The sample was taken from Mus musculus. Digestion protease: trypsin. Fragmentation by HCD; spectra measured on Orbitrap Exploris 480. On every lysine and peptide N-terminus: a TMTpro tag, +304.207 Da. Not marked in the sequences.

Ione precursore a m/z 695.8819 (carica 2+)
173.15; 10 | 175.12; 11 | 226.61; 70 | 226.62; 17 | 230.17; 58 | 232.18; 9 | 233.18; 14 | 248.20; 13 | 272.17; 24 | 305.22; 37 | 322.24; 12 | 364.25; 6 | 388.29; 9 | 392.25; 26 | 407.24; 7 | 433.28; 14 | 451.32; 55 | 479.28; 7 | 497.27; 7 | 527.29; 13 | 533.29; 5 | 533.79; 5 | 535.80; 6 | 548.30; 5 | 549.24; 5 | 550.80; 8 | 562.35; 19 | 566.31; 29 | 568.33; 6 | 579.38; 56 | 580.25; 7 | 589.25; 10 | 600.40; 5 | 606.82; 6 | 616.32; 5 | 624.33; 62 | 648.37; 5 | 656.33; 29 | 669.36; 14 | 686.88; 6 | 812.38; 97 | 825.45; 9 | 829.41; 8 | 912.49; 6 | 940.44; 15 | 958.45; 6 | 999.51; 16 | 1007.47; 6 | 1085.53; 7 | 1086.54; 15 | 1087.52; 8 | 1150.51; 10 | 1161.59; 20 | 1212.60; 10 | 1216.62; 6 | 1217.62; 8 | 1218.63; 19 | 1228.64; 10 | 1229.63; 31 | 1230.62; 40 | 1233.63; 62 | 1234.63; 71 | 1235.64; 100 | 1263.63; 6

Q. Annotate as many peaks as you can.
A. y1 +K (451.32), y2 +Q (579.38), y4 +MD (825.45), y5 +S (912.49), y6 +S (999.51), b1 +S (392.25), b2 +S (479.28), b3 +S (566.31), b5 +MD (812.38), b6 +Q (940.44), y2-17 (562.35), b3-18 (548.30), a1 (364.25), parent-18^2 (686.88), intact tag (305.22)

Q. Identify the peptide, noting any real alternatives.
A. SSSMDQK, probability 98%